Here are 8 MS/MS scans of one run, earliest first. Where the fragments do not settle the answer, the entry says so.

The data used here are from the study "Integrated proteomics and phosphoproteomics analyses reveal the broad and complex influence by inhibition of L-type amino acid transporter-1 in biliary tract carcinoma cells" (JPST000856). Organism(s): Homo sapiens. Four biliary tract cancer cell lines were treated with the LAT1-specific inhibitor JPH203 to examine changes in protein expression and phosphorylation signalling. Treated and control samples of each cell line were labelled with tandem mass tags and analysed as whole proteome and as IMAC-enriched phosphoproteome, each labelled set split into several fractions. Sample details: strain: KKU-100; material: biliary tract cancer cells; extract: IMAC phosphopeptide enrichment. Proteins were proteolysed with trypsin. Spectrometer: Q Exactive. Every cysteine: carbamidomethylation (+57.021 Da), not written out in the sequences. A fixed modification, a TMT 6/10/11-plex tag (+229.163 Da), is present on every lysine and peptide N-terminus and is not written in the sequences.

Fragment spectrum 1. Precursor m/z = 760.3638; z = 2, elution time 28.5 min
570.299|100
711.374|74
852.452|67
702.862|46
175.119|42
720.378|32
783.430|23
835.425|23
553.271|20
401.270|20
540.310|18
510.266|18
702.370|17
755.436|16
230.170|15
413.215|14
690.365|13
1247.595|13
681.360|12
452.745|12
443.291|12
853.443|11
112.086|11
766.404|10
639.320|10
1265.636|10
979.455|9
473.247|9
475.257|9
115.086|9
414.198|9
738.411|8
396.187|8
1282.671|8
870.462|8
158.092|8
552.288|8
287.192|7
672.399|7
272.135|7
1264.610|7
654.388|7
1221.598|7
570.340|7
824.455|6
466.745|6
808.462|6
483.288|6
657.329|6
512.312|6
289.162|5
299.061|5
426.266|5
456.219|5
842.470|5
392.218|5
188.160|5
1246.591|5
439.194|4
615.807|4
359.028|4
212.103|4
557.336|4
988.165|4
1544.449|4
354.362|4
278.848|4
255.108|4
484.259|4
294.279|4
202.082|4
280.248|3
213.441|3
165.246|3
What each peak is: y1 +R 175.119, y2 +N 289.162, y4 +PS 473.247, y5 +P 570.299, b1 +G 287.192, b2 +R 443.291, b4 +GG 557.336, b5 +P 654.388, b6 +E 783.430, b6++ 392.218, y1-NH3 158.092, y2-NH3 272.135, y4-NH3 456.219, y5-H2O 552.288, y5-NH3 553.271, y6-H3PO4 639.320, y10-H3PO4 979.455, b2-NH3 426.266, b3-NH3 483.288, b4-NH3 540.310, b6-NH3 766.404, b7-H3PO4 852.452, b8-H3PO4++ 475.257, a6 755.436, prec-H3PO4++ 711.374, internal SN 202.082, internal GGP 212.103, internal PPSN 396.187, immonium R-NH3 112.086, tag ion 230.170
Peptide call: GRGGPES[Phospho]PPSNR
How sure: 99%

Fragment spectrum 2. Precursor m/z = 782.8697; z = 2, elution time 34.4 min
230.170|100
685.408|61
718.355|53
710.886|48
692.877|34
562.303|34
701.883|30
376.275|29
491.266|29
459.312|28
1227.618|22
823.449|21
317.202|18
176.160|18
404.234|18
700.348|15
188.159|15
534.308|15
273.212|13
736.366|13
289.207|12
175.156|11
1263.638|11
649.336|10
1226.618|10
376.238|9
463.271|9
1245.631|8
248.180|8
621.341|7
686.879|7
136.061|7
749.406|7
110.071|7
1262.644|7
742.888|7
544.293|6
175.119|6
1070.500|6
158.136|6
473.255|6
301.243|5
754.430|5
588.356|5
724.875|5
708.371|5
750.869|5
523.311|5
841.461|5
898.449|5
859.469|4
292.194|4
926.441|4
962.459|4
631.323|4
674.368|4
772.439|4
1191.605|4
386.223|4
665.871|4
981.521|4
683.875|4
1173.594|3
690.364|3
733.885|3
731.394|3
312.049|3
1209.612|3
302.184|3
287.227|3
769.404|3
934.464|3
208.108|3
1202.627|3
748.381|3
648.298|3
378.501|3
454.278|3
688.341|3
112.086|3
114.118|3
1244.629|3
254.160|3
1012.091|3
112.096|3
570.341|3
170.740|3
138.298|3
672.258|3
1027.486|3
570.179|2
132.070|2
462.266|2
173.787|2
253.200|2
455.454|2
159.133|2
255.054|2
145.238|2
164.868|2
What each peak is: y1 +K 376.275, y2 +M[Oxidation] 523.311, y4 +PE 749.406, b1 +S 317.202, b2 +S 404.234, b3 +S 491.266, b4 +A 562.303, b5 +S 649.336, y2-CH4SO 459.312, y3-CH4SO 588.356, y4-CH4SO 685.408, y4-H2O 731.394, b2-H2O 386.223, b3-H2O 473.255, b4-H2O 544.293, b5-H2O 631.323, b6-H3PO4 718.355, a1 289.207, a2 376.238, a3 463.271, a4 534.308, a5 621.341, prec-H3PO4++ 733.885, prec-CH4SO++ 750.869, tag ion 230.170
Peptide call: SSSASS[Phospho]PEM[Oxidation]K
How sure: 98%

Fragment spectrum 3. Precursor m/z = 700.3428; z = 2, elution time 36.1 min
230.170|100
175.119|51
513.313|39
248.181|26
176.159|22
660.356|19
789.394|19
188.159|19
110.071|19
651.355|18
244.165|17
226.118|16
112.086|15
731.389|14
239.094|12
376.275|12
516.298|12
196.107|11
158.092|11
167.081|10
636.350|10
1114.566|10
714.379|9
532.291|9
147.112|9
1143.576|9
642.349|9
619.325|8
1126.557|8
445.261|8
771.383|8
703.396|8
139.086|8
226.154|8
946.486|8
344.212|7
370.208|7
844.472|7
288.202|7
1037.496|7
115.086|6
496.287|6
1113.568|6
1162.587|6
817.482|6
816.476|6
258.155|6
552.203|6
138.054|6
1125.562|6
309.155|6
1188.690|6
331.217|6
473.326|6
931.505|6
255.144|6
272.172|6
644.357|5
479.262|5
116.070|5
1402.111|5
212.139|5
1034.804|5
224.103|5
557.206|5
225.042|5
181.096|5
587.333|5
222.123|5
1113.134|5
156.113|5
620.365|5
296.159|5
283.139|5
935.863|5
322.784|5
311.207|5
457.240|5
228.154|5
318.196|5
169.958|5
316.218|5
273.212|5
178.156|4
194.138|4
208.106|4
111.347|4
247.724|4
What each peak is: y1 +R 175.119, y2 +L 288.202, y4 +PQ 513.313, b1 +N 344.212, b2 +T 445.261, b3 +S 532.291, b4 +S 619.325, y1-NH3 158.092, y4-NH3 496.287, b6-H3PO4 789.394, a1 316.218, prec-H3PO4++ 651.355, immonium R-NH3 112.086, tag ion 230.170
Peptide call: NTSSST[Phospho]PQLR
How sure: 75%
Could also be: NTSSS[Phospho]TPQLR 20%
The peaks do not settle the modification site.

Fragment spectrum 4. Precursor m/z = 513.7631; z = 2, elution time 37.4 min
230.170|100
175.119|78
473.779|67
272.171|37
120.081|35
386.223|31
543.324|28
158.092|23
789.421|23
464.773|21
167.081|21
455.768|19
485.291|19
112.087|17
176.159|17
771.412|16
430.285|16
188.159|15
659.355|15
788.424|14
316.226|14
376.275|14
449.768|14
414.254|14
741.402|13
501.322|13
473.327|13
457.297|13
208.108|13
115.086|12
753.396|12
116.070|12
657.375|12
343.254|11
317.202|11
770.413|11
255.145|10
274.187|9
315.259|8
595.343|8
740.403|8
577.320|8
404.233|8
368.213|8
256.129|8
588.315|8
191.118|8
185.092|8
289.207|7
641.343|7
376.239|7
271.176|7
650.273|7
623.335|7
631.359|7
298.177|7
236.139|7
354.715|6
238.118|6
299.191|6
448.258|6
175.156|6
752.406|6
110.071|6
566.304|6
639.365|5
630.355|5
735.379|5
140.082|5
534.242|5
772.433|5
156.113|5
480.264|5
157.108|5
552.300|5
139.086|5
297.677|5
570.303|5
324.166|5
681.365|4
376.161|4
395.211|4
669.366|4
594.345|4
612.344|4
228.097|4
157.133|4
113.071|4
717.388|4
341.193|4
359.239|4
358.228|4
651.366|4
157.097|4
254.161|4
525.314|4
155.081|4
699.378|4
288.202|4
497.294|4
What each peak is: y1 +R 175.119, y2 +P 272.171, b1 +L 343.254, b2 +S 430.285, b3 +A 501.322, y1-H2O 157.108, y1-NH3 158.092, y2-H2O 254.161, y2-NH3 255.145, y3-H3PO4 341.193, b5-H3PO4 657.375, a1 315.259, a3 473.327, prec-H3PO4++ 464.773, immonium R-NH3 112.087, tag ion 230.170
Peptide call: LSASS[Phospho]PR
How sure: 50%
Could also be: ISASS[Phospho]PR 50%
These differ only by I and L, which have the same mass.

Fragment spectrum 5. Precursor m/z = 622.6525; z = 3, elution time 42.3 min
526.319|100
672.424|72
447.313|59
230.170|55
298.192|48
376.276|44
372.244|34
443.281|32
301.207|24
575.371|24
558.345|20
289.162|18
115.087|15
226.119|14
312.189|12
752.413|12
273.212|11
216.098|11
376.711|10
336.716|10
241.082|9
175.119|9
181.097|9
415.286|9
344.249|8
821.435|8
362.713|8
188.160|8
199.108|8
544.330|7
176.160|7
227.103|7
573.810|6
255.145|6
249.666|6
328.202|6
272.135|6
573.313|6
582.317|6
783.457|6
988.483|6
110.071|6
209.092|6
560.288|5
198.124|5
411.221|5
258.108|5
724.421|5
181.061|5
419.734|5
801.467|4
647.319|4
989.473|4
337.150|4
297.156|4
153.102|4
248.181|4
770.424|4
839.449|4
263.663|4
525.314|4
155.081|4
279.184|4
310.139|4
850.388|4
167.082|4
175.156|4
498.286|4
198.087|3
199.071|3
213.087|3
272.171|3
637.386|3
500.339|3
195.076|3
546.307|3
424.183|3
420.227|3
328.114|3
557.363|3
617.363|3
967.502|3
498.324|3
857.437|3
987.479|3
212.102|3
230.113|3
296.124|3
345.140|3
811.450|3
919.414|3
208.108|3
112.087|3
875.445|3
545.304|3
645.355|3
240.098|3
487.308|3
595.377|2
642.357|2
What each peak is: y1 +K 376.276, y2 +A 447.313, y3 +Q 575.371, y4 +P 672.424, y4++ 336.716, y5 +E 801.467, b1 +A 301.207, b2 +A 372.244, b3 +A 443.281, b6 +T[Phospho]PE 850.388, y3-H2O 557.363, y3-NH3 558.345, y4-NH3++ 328.202, y5-H2O 783.457, b4-H3PO4 526.319, b6-H3PO4 752.413, b7-H3PO4 839.449, b7-H2O 919.414, b8-H3PO4 967.502, a1 273.212, a2 344.249, a3 415.286, internal SQ-H2O 198.087, internal PQ-CO 198.124, internal PE-CO 199.108, internal PE-H2O 209.092, internal SQ 216.098, internal PQ 226.119, internal PE 227.103, internal QE-CO 230.113, internal QE-H2O 240.098, internal QE 258.108, internal PQA 297.156, internal ESQ 345.140, tag ion 230.170
Peptide call: AAAT[Phospho]PESQEPQAK
How sure: 99%

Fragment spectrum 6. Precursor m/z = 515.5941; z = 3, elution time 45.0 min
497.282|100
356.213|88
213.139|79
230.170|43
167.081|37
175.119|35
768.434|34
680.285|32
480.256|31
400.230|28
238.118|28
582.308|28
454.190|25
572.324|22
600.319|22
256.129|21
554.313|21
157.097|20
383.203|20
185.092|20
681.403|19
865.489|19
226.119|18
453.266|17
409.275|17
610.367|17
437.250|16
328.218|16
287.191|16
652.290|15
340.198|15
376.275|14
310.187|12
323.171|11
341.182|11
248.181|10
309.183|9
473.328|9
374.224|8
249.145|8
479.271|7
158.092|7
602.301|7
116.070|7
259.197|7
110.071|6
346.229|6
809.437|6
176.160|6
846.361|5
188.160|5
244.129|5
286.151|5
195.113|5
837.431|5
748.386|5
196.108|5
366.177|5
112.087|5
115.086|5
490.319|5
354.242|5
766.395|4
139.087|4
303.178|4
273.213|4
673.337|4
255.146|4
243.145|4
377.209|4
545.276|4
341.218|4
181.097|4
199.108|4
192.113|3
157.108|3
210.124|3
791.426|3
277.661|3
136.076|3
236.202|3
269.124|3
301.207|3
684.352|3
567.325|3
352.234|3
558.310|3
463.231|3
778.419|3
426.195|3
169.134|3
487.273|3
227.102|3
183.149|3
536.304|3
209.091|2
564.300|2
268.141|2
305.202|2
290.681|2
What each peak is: y1 +R 175.119, y2 +Q 303.178, y3 +P 400.230, y4 +P 497.282, y4++ 249.145, y5 +L 610.367, y6 +A 681.403, y7 +S 768.434, y8 +P 865.489, b1 +G 287.191, b2 +S[Phospho] 454.190, b4 +PE 680.285, y1-H2O 157.108, y1-NH3 158.092, y2-NH3 286.151, y3-NH3 383.203, y4-H2O 479.271, y4-NH3 480.256, b2-H3PO4 356.213, b3-H3PO4 453.266, b4-H3PO4 582.308, b6-H3PO4 766.395, b6-H2O 846.361, b7-H3PO4 837.431, a1 259.197, a2 426.195, a4 652.290, internal PS-CO 157.097, internal PS-H2O 167.081, internal PS 185.092, internal PP 195.113, internal PE-CO 199.108, internal PE-H2O 209.091, internal PQ 226.119, internal PE 227.102, internal PSA-H2O 238.118, internal PSA 256.129, internal PPQ 323.171, immonium R-NH3 112.087, tag ion 230.170
Peptide call: GS[Phospho]PEPSALPPQR
How sure: 99%

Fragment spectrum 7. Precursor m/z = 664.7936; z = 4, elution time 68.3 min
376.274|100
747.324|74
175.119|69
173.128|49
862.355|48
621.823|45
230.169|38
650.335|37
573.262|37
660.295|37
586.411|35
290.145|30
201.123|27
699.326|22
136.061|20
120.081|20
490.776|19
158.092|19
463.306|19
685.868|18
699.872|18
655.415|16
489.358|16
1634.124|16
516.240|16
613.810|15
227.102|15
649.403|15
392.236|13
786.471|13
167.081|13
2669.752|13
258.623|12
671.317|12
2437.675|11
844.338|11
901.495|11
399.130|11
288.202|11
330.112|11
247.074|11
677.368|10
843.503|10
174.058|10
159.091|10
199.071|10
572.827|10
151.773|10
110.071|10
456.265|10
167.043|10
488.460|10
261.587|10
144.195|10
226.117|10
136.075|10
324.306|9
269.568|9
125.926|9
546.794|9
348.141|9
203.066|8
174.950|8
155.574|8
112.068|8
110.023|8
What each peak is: y1 +R 175.119, y2 +D 290.145, y4 +PE 516.240, y4++ 258.623, y5 +G 573.262, y6 +S 660.295, y7 +S 747.324, y8 +D 862.355, y1-NH3 158.092, y8-H2O 844.338, b5-H3PO4++ 392.236, b6-H3PO4++ 456.265, b10-H3PO4++ 699.326, immonium F 120.081, tag ion 230.169
Peptide call: RTVS[Phospho]QQS[Phospho]FDGVSLDSSGPEDR
How sure: 65%
Could also be: RT[Phospho]VSQQS[Phospho]FDGVSLDSSGPEDR 20%; RTVS[Phospho]QQSFDGVS[Phospho]LDSSGPEDR 10%
The peaks do not settle the modification site.

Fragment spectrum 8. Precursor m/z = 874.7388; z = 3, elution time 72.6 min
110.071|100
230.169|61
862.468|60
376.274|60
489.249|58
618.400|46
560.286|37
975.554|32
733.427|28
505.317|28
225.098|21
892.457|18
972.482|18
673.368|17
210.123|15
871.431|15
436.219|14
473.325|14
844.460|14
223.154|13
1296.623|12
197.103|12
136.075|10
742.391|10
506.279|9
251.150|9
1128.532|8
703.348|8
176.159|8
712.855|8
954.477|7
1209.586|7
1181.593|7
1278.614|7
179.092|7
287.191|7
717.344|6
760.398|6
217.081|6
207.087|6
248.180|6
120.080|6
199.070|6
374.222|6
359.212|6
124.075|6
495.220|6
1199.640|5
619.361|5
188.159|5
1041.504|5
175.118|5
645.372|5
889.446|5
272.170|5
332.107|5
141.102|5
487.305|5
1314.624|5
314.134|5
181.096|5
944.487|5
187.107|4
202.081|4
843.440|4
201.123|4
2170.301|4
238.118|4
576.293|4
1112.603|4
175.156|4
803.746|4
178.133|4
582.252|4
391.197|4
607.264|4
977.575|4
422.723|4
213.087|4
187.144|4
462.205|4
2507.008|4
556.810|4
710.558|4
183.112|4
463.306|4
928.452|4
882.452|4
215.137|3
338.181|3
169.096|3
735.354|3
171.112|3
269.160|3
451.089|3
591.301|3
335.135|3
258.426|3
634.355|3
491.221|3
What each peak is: y1 +K 376.274, y2 +E 505.317, y3 +L 618.400, y4 +D 733.427, y5 +E 862.468, y6 +I 975.554, y7 +H 1112.603, y7++ 556.810, y8 +S 1199.640, b1 +G 287.191, b2 +S 374.222, b3 +D 489.249, b4 +A 560.286, b5 +L 673.368, b6 +S 760.398, b7 +E 889.446, y2-H2O 487.305, y5-H2O 844.460, b6-H2O 742.391, b7-H2O 871.431, b8-H3PO4 972.482, a5 645.372, internal VS-H2O 169.096, internal LS-H2O 183.112, internal VS 187.107, internal SH-CO 197.103, internal SE-H2O 199.070, internal LS 201.123, internal SH-H2O 207.087, internal SE 217.081, internal HI-CO 223.154, internal SH 225.098, internal HI 251.150, internal SHI 338.181, internal HIED 495.220, immonium H 110.071, tag ion 230.169
Peptide call: GSDALSET[Phospho]SS[Phospho]VSHIEDLEK
How sure: 35%
Could also be: GSDALSET[Phospho]S[Phospho]SVSHIEDLEK 30%; GSDALSETS[Phospho]S[Phospho]VSHIEDLEK 30%
The peaks do not settle the modification site.